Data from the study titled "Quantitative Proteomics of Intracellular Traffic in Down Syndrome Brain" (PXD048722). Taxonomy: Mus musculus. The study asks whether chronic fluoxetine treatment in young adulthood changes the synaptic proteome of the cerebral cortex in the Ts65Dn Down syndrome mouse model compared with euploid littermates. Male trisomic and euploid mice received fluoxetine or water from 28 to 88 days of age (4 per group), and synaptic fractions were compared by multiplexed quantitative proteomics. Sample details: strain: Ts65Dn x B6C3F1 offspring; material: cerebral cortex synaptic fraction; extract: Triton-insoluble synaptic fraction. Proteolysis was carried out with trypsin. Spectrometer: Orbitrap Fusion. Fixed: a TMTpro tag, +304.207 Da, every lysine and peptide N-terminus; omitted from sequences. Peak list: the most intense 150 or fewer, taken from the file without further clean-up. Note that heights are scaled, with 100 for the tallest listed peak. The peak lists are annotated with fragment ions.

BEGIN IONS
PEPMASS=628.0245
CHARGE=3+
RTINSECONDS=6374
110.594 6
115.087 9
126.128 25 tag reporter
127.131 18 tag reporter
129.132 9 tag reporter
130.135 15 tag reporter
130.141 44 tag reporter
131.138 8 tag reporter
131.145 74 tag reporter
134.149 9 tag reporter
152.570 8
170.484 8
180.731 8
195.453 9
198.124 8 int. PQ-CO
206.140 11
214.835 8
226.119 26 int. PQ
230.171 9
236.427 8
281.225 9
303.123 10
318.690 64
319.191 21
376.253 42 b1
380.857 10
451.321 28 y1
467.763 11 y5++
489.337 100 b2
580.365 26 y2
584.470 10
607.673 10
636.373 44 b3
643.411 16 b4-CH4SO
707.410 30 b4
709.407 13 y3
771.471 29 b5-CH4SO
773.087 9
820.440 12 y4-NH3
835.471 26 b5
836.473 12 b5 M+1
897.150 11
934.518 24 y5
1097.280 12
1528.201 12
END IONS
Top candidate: AIM(ox)AQLPQEEK (99%)
PTMs: oxidation on M3
Share of listed intensity explained: 71%
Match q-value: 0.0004
Organism: Mus musculus